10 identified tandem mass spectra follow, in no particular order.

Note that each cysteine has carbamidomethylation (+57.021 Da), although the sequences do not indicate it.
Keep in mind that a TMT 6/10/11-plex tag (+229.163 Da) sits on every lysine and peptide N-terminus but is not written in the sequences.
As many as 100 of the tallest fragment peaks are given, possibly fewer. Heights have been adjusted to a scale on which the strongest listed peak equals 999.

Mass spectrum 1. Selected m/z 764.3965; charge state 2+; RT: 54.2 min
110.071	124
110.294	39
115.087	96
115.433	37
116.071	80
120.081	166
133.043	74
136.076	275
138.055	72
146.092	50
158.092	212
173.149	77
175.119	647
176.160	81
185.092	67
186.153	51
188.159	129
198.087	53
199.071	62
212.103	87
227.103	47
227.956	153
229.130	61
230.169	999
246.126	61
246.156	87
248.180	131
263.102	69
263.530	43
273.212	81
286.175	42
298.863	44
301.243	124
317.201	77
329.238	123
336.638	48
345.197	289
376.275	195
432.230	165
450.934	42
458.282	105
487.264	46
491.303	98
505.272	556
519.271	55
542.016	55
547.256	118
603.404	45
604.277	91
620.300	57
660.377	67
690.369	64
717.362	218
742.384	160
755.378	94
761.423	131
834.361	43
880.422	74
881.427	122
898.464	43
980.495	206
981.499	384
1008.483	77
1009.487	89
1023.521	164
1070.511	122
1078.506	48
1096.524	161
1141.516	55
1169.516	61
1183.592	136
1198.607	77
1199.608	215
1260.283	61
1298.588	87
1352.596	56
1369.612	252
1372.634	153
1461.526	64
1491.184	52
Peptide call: DITTTFDGTTAR, 99%
Modified residues: only the fixed ones
Molecular formula: C62[13C]4H107N16[15N]O24
Calculated monoisotopic mass: 1526.7779 Da
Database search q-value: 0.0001
Interpreted peaks: 120.081 = F immonium; 158.092 = y1-NH3; 175.119 = y1; 229.130 = y2-NH3; 230.169 = cleaved tag; 246.156 = y2; 317.201 = a1; 345.197 = b1; 458.282 = b2; 487.264 = y5-H2O; 505.272 = y5; 620.300 = y6; 660.377 = b4; 761.423 = b5; 1023.521 = b7; 1070.511 = y10; 1183.592 = y11

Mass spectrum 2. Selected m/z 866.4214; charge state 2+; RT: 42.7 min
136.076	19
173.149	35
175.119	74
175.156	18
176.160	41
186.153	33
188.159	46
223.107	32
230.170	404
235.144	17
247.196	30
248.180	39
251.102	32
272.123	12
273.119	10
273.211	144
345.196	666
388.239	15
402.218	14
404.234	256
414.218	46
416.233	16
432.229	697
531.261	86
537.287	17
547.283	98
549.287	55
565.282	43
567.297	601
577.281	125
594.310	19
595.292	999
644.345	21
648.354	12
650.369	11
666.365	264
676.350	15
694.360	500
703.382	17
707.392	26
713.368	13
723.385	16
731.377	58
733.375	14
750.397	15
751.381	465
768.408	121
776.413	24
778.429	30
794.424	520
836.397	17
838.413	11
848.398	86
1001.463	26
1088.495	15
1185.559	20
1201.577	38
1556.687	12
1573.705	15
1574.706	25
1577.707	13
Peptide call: GEDLSPNQDGSIDR, 90%
Modified residues: only the fixed ones
Molecular formula: C67[13C]4H115N20[15N]O29
Calculated monoisotopic mass: 1730.8274 Da
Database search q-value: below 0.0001
Interpreted peaks: 175.119 = y1; 230.170 = cleaved tag; 273.119 = y2-NH3; 388.239 = a2; 416.233 = b2; 531.261 = b3; 547.283 = y5; 644.345 = b4; 703.382 = a5; 713.368 = b5-H2O; 731.377 = b5; 1001.463 = y9; 1088.495 = y10; 1185.559 = b9; 1201.577 = y11

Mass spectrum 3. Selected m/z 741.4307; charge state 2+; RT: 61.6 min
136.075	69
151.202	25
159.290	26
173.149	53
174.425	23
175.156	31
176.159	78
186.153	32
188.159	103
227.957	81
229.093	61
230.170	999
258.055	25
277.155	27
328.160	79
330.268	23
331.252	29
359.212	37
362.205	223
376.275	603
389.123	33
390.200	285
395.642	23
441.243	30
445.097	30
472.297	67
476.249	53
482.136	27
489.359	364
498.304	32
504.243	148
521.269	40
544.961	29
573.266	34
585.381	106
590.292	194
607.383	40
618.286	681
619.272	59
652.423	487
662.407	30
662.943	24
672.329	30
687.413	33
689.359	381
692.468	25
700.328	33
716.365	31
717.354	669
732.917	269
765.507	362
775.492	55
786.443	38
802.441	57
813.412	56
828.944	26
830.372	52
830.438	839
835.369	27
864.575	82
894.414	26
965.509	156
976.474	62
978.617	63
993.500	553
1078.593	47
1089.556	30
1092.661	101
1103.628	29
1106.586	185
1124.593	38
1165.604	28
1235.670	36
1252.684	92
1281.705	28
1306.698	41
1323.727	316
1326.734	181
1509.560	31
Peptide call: CNNVLYIK, 99%
Modified residues: only the fixed ones
Molecular formula: C61[13C]8H114N14[15N]2O17S
Calculated monoisotopic mass: 1480.8478 Da
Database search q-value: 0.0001
Interpreted peaks: 136.075 = Y immonium; 229.093 = internal NN; 230.170 = cleaved tag; 277.155 = internal LY; 328.160 = internal NNV; 362.205 = a1; 376.275 = y1; 390.200 = b1; 441.243 = internal NNVL; 476.249 = a2; 489.359 = y2; 504.243 = b2; 590.292 = a3; 618.286 = b3; 652.423 = y3; 689.359 = a4; 700.328 = b4-NH3; 717.354 = b4; 732.917 = precursor-NH3^2; 765.507 = y4; 802.441 = a5; 813.412 = b5-NH3; 830.438 = b5; 864.575 = y5; 965.509 = a6; 976.474 = b6-NH3; 978.617 = y6; 993.500 = b6; 1078.593 = a7; 1089.556 = b7-NH3; 1092.661 = y7; 1106.586 = b7

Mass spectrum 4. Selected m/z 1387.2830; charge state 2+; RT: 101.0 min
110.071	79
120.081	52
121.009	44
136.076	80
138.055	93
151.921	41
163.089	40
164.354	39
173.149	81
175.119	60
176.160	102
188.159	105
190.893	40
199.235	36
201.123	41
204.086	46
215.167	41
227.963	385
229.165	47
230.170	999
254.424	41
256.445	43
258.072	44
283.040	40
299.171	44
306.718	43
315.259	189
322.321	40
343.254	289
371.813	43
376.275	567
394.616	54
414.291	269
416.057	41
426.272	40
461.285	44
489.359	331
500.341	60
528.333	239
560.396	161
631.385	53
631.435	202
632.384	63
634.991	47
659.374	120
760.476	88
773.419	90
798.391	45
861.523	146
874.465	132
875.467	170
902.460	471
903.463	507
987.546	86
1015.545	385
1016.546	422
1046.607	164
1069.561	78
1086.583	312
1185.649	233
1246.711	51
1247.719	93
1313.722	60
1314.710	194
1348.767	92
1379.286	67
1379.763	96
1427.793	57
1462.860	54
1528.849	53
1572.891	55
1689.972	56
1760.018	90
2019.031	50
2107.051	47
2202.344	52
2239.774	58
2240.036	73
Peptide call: LANMNEIAVQLTSLGQTEAALK, 99%
Modified residues: only the fixed ones
Molecular formula: C115[13C]8H211N29[15N]2O38S
Calculated monoisotopic mass: 2772.5461 Da
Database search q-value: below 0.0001
Interpreted peaks: 201.123 = internal SL; 230.170 = cleaved tag; 299.171 = internal AVQ; 315.259 = a1; 343.254 = b1; 376.275 = y1; 414.291 = b2; 489.359 = y2; 500.341 = a3; 528.333 = b3; 560.396 = y3; 631.435 = y4; 659.374 = b4; 760.476 = y5; 773.419 = b5; 861.523 = y6; 874.465 = a6; 902.460 = b6; 903.463 = b6 iso1; 987.546 = a7; 1015.545 = b7; 1016.546 = b7 iso1; 1046.607 = y8; 1069.561 = b8-NH3; 1086.583 = b8; 1185.649 = b9; 1246.711 = y10

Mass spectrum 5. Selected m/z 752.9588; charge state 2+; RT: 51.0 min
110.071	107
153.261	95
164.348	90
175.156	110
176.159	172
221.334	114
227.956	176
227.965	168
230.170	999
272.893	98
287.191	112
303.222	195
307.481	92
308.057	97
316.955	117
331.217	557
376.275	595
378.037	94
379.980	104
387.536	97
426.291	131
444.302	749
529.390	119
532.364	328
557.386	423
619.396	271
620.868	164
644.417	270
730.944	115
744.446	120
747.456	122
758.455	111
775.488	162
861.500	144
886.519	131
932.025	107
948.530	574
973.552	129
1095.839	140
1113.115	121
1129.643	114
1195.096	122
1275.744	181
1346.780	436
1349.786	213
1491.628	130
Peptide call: TLISNQSGVK, 99%
Modified residues: only the fixed ones
Molecular formula: C60[13C]8H119N15[15N]2O20
Calculated monoisotopic mass: 1503.9026 Da
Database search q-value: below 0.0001
Interpreted peaks: 230.170 = cleaved tag; 303.222 = a1; 331.217 = b1; 376.275 = y1; 426.291 = b2-H2O; 444.302 = b2; 529.390 = a3; 532.364 = y3; 557.386 = b3; 619.396 = y4; 644.417 = b4; 744.446 = precursor-NH3^2; 747.456 = y5; 758.455 = b5; 861.500 = y6; 886.519 = b6; 948.530 = y7; 973.552 = b7; 1129.643 = b9

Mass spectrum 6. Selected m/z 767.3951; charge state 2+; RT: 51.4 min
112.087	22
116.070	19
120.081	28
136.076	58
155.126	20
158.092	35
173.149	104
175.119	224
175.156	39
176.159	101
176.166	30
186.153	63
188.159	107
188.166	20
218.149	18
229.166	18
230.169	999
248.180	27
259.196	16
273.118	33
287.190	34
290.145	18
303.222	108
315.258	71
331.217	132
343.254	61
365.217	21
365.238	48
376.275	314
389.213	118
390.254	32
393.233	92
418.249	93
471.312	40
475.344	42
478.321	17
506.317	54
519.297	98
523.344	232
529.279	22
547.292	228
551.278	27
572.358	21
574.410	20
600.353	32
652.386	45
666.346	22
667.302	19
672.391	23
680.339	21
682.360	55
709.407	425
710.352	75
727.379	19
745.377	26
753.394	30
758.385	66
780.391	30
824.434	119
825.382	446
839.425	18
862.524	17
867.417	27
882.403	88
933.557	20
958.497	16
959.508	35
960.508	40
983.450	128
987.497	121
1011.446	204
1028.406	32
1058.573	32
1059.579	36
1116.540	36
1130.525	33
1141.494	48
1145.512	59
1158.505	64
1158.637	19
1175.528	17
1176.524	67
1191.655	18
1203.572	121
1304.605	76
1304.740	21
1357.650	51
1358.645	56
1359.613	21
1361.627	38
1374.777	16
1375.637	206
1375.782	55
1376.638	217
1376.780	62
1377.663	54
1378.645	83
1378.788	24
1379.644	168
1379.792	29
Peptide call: TSEYDGEFK, 99%
Modified residues: only the fixed ones
Molecular formula: C63[13C]8H106N12[15N]2O23
Calculated monoisotopic mass: 1532.7764 Da
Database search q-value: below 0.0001
Interpreted peaks: 120.081 = F immonium; 136.076 = Y immonium; 230.169 = cleaved tag; 303.222 = a1; 331.217 = b1; 376.275 = y1; 390.254 = a2; 418.249 = b2; 506.317 = y2-NH3; 519.297 = a3; 523.344 = y2; 529.279 = b3-H2O; 547.292 = b3; 652.386 = y3; 682.360 = a4; 709.407 = y4; 710.352 = b4; 758.385 = precursor-H2O^2; 824.434 = y5; 825.382 = b5; 882.403 = b6; 983.450 = a7; 987.497 = y6; 1011.446 = b7; 1116.540 = y7; 1130.525 = a8; 1158.505 = b8; 1203.572 = y8

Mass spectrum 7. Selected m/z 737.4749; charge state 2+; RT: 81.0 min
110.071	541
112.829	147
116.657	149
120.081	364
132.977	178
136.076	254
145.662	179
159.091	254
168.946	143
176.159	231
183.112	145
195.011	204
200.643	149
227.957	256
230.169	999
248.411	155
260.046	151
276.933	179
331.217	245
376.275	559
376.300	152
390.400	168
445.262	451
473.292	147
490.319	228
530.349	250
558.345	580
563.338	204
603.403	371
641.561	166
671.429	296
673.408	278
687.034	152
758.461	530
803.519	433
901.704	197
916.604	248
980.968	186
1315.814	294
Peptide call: TNLISLLNK, 99%
Modified residues: only the fixed ones
Molecular formula: C61[13C]8H122N14[15N]2O18
Calculated monoisotopic mass: 1472.9332 Da
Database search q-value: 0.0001
Interpreted peaks: 230.169 = cleaved tag; 331.217 = b1; 376.275 = y1; 445.262 = b2; 473.292 = y2-NH3; 490.319 = y2; 530.349 = a3; 558.345 = b3; 603.403 = y3; 671.429 = b4; 758.461 = b5; 803.519 = y5; 916.604 = y6

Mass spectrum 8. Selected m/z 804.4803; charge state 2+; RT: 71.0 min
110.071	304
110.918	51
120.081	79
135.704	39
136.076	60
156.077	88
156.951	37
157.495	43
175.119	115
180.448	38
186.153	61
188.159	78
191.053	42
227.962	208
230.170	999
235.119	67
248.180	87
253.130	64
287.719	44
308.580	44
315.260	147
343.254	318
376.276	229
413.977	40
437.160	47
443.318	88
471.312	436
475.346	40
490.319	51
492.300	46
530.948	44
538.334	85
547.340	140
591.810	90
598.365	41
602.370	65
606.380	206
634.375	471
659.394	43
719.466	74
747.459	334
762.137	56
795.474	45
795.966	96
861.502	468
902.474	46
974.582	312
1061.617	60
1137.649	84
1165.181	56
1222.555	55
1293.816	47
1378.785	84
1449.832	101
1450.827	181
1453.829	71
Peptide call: LQYLNLSGNK, 99%
Modified residues: only the fixed ones
Molecular formula: C67[13C]8H124N16[15N]2O20
Calculated monoisotopic mass: 1606.9448 Da
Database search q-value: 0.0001
Interpreted peaks: 136.076 = Y immonium; 230.170 = cleaved tag; 315.260 = a1; 343.254 = b1; 376.276 = y1; 443.318 = a2; 471.312 = b2; 490.319 = y2; 547.340 = y3; 606.380 = a3; 634.375 = b3; 719.466 = a4; 747.459 = b4; 795.474 = precursor-H2O^2; 795.966 = precursor-NH3^2; 861.502 = b5; 974.582 = b6; 1061.617 = b7; 1137.649 = y8

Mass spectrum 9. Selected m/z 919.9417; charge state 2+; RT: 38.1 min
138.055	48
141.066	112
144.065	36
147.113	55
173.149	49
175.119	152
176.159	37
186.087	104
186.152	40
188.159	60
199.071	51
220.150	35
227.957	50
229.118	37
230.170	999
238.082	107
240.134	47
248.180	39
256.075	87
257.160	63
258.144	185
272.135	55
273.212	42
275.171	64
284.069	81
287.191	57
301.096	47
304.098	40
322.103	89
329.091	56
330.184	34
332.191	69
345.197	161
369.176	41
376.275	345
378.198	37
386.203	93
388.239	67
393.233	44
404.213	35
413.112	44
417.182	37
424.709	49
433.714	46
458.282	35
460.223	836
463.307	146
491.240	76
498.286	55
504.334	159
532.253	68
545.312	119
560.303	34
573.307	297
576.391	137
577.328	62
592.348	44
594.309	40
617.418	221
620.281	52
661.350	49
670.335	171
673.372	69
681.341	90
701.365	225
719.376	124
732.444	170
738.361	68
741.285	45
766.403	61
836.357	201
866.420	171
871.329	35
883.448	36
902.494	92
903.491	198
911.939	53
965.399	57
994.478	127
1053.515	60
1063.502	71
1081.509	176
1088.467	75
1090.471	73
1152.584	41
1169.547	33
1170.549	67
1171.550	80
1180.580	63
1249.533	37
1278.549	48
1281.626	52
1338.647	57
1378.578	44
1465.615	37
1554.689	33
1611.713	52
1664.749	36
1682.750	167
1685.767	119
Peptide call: GPNGDGCTCVESK, 90%
Modified residues: only the fixed ones
Molecular formula: C68[13C]8H125N19[15N]2O27S2
Calculated monoisotopic mass: 1837.8704 Da
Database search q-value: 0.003
Interpreted peaks: 230.170 = cleaved tag; 287.191 = b1; 376.275 = y1; 463.307 = y2; 498.286 = b3; 592.348 = y3; 670.335 = b5; 1169.547 = y8

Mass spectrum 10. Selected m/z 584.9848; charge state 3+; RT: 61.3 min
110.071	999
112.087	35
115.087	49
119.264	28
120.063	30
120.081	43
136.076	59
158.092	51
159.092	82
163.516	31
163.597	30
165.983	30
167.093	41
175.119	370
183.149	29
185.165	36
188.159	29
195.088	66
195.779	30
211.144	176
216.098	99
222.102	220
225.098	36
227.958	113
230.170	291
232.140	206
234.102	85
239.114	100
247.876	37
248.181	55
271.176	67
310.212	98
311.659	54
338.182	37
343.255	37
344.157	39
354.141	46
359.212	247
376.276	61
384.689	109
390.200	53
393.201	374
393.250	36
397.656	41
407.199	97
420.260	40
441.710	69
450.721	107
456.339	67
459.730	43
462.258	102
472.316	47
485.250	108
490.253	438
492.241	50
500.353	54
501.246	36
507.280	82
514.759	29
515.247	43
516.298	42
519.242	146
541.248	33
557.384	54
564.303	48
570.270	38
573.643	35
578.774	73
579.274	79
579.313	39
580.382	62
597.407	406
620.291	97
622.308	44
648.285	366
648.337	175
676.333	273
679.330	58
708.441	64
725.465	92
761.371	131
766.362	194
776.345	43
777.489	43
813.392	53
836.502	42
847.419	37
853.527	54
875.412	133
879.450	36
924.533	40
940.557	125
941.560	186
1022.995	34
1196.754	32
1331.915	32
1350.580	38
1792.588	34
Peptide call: EMWHSQQPLVIR, 99%
Modified residues: only the fixed ones
Molecular formula: C76[13C]4H126N21[15N]O20S
Calculated monoisotopic mass: 1751.9344 Da
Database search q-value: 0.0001
Interpreted peaks: 110.071 = H immonium; 112.087 = R-NH3 immonium; 158.092 = y1-NH3; 159.092 = W immonium; 175.119 = y1; 183.149 = internal PL-CO; 211.144 = internal PL; 216.098 = internal SQ; 225.098 = internal HS; 230.170 = cleaved tag; 271.176 = y2-NH3; 310.212 = internal PLV; 344.157 = internal SQQ; 359.212 = b1; 407.199 = b4^2; 441.710 = b5-H2O^2; 462.258 = a2; 490.253 = b2; 500.353 = y4; 578.774 = b7^2; 579.274 = b7^2 iso1; 579.313 = precursor-NH3^3; 580.382 = y5-NH3; 597.407 = y5; 648.337 = a3; 676.333 = b3; 708.441 = y6-NH3; 725.465 = y6; 813.392 = b4; 836.502 = y7-NH3; 853.527 = y7; 940.557 = y8

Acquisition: Species of origin: Drosophila melanogaster. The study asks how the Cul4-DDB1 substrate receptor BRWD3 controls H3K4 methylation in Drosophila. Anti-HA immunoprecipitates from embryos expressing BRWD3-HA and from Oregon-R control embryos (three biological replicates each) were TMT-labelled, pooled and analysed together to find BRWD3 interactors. 18-24 h embryos lysed in NP40 buffer; anti-HA magnetic bead IP; methanol/chloroform precipitation, trypsin digestion, TMT10plex labelling, pooled; MudPIT (C18/SCX) nanoLC-MS/MS with data-dependent HCD on Orbitrap. Sample details: material: embryos; time: 18-24 h after egg laying; extract: anti-HA immunoprecipitation; mixed conditions: BRWD3-HA IP and Oregon-R control IP, 3 replicates each. Digestion was done with trypsin. MS/MS on Orbitrap Fusion, fragmentation by HCD.